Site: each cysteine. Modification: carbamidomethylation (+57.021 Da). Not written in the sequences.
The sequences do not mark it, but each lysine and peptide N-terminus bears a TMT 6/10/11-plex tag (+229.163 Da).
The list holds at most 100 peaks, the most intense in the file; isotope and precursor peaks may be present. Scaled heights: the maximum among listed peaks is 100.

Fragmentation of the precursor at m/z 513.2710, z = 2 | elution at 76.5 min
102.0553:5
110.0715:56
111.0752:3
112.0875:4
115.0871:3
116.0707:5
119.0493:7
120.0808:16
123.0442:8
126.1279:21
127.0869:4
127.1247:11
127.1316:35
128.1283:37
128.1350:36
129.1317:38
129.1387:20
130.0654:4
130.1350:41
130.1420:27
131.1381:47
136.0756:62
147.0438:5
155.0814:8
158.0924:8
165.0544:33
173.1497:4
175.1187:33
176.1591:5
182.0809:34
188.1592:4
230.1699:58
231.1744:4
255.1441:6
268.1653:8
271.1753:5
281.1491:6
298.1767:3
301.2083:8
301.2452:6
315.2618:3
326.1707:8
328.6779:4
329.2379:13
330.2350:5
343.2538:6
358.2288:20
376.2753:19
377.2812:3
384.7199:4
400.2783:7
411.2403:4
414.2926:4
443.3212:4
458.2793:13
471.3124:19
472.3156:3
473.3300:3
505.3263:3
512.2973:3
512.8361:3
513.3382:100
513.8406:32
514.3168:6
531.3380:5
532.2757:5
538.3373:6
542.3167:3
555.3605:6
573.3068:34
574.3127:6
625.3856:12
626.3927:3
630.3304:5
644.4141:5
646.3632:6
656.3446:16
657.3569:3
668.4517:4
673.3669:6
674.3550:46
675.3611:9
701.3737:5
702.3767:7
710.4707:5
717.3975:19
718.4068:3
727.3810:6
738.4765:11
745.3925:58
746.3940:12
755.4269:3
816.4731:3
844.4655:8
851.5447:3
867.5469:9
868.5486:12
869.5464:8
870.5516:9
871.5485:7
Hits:
- VEDTAVY (0.98)
PTMs: only the fixed ones | Formula: C43[13C]4H73N8[15N]O16 | Monoisotopic mass: 1024.5280 Da | Error: -0.5 ppm | Explained intensity: 53% | Protein: Ig heavy chain V region MOO (P01785) | Residues: 87-93 | Taxon: Canis lupus
Assigned peaks: 136.0756 (imm(Y)); 230.1699 (intact tag); 745.3925 (b5); 131.1381 (reporter ion); 674.3550 (b4); 130.1350 (reporter ion); 129.1317 (reporter ion); 128.1283 (reporter ion); 128.1350 (reporter ion); 127.1316 (reporter ion); 573.3068 (b3); 182.0809 (y1); 130.1420 (reporter ion); 126.1279 (reporter ion); 129.1387 (reporter ion); 717.3975 (a5); 656.3446 (b4-H2O); 329.2379 (b1); 458.2793 (b2); 746.3940 (b5 isotope); 127.1247 (reporter ion); 675.3611 (b4 isotope); 844.4655 (b6); 574.3127 (b3 isotope); 301.2452 (a1); 727.3810 (b5-H2O); 281.1491 (y2); 646.3632 (a4); 102.0553 (imm(E)); 231.1744 (intact tag isotope); 718.4068 (a5 isotope)

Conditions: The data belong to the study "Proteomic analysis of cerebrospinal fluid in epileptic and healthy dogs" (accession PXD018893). Sample origin: Canis lupus familiaris. Cerebrospinal fluid proteomes of healthy dogs, dogs with idiopathic epilepsy with or without antiepileptic medication, and dogs with seizures due to structural brain abnormalities were compared. Individual samples were TMT-labelled and multiplexed with a pooled internal standard. The sample: material: cerebrospinal fluid. Protease for the digest: trypsin. Acquired on Q Exactive Plus.